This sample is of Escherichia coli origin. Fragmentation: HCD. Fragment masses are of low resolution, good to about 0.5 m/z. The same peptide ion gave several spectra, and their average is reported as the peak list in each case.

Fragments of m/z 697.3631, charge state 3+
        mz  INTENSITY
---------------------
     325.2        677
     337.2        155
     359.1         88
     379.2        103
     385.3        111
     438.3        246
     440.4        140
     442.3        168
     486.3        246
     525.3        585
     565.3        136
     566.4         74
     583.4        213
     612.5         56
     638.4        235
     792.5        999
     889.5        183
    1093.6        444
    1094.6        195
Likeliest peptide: LSLATPVDEAWDGPLSL[+6.0201]N[+0.9840]GK
Estimated confidence: 90%
Close rivals: none
Modifications: a heavy SILAC label on L17 and deamidation on N18
Elemental formula: C87[13C]6H146N22O32
Calculated monoisotopic mass: 2089.0675 Da
Stretches of unproven order: L1-A4, V7-A10, W11-D12, G13-P14, L17-K20
Fragment annotation: 438.3 is y4, 525.3 is y5, 638.4 is y6, 792.5 is y8, 1093.6 is y10, 385.3 is b4, 486.3 is b5, 583.4 is b6, 1094.6 is y10 isotope